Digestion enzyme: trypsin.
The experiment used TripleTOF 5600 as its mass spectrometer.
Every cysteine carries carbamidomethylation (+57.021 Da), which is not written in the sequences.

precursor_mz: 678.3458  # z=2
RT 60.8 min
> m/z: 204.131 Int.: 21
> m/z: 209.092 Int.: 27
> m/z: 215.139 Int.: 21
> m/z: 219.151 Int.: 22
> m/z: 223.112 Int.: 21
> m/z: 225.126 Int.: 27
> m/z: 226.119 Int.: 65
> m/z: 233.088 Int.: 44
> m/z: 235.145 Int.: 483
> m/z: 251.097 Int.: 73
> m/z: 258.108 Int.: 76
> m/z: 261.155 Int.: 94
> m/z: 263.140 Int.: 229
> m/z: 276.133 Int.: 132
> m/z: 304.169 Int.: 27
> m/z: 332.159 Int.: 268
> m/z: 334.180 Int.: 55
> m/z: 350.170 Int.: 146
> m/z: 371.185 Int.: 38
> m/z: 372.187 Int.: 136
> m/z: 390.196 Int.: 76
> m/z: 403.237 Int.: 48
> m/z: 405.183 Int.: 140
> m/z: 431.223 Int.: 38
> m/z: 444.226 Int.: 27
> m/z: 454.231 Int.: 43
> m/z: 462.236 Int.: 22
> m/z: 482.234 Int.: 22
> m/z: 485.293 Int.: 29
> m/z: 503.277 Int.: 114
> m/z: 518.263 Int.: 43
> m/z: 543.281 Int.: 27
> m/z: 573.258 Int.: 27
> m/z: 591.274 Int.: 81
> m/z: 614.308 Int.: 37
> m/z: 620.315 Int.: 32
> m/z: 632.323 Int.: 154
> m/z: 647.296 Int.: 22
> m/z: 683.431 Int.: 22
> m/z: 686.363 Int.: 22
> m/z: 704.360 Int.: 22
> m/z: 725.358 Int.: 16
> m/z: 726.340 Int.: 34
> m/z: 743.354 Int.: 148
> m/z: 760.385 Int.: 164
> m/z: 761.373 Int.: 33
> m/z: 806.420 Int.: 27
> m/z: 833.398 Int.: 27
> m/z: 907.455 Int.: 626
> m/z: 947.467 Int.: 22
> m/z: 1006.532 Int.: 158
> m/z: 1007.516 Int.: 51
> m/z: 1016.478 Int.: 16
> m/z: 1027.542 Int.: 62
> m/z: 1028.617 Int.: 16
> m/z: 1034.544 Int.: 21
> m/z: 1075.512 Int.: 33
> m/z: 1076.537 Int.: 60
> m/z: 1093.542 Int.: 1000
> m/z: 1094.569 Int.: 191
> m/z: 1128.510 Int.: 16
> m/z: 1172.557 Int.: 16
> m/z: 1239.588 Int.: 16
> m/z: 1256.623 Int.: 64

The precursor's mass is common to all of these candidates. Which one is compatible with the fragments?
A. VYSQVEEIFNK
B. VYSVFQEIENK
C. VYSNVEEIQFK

Answer: B

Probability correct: 99%
Annotated peaks: a2 (235.145) | internal QE (258.108) | y2 (261.155) | b2 (263.140) | internal FQ (276.133) | b3-H2O (332.159) | b3 (350.170) | y3-H2O (372.187) | y3 (390.196) | b4-H2O (431.223) | y7²⁺ (454.231) | internal SVFQ (462.236) | y4 (503.277) | internal FQEI (518.263) | y5-H2O (614.308) | y5 (632.323) | y6-NH3 (743.354) | y6 (760.385) | y7 (907.455) | y8 (1006.532) | y9-NH3 (1076.537) | y9 (1093.542) | y10-NH3 (1239.588) | y10 (1256.623)